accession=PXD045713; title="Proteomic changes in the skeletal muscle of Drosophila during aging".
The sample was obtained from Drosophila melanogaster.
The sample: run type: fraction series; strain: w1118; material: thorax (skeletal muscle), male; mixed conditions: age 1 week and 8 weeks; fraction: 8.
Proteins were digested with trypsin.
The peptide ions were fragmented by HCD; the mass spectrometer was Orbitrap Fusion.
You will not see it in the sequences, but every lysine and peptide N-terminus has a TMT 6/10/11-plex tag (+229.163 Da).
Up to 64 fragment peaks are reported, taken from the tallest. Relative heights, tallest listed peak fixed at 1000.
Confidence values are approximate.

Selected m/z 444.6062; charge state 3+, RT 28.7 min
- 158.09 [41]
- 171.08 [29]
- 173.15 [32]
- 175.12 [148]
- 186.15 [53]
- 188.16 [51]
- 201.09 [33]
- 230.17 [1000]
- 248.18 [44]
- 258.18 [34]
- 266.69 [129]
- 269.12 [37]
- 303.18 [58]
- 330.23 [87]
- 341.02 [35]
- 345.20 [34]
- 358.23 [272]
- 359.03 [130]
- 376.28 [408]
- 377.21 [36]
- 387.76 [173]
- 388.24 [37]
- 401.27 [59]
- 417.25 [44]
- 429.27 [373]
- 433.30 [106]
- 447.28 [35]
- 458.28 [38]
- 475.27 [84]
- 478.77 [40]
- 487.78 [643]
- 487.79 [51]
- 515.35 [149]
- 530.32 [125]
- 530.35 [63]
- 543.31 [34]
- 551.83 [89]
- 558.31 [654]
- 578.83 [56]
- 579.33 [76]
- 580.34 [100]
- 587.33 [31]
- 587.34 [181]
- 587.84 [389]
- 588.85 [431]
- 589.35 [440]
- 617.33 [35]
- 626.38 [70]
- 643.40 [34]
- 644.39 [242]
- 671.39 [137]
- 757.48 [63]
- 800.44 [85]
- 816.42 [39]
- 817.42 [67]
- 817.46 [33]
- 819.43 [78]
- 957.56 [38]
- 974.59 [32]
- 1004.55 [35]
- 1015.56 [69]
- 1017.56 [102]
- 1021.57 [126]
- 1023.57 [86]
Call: QAEIERK [0.99]
Molecular formula: C52[13C]8H104N14[15N]2O17 | Mass error: -0.5 ppm | Share of listed intensity explained: 49% | Bonds covered: 6 of 6 | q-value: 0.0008
Labelled peaks: 230.17 cleaved tag | 558.31 b(3) | 376.28 y(1) | 429.27 b(2) | 358.23 b(1) | 644.39 y(3)-NH3 | 387.76 y(4)++ | 515.35 y(2)-NH3 | 671.39 b(4) | 266.69 y(2)++ | 530.32 a(3) | 330.23 a(1) | 800.44 b(5) | 757.48 y(4)-NH3 | 401.27 a(2) | 487.79 y(6)++ | 478.77 b(6)++ | 957.56 y(6)-NH3 | 643.40 a(4) | 258.18 y(2)-NH3++ | 974.59 y(6)